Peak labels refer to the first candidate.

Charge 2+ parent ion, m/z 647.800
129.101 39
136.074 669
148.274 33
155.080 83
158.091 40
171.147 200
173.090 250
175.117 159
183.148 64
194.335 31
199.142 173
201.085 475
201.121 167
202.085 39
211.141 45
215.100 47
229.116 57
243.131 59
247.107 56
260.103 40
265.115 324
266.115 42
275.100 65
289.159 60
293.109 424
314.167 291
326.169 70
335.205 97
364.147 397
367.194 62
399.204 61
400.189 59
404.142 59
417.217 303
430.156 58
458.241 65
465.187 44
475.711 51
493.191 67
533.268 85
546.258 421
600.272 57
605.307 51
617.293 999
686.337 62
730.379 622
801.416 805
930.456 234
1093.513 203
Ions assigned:
- y1, 175.117
- y2, 289.159
- y3, 417.217
- y4, 546.258
- y5, 617.293
- y6, 730.379
- y7, 801.416
- y8, 930.456
- y9, 1093.513
- b2, 201.085
- b3, 364.147
- b4, 493.191
- y1-NH3, 158.091
- y3-H2O, 399.204
- y3-NH3, 400.189
- y5-NH3, 600.272
- a2, 173.090
- internal-EY-CO, 265.115
- internal-EY-H2O, 275.100
- internal-EY, 293.109
- internal-EAL, 314.167
- immonium Y, 136.074
Assignment: AEYEALAEQNR via the M+1 peak
Assignment confidence: fairly confident, 90%
Modified residues: none; Chemical formula: C54H84N16O21; Theoretical neutral mass: 1292.5997 Da; Matched intensity: 79%; Bond coverage: 9 of 10; Neutral mass: 1293.585 Da (M+1 peak); Residues the ladder does not order: A1-E2

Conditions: Organism(s): Homo sapiens. Digestion was done with trypsin. Method used for fragmentation: HCD.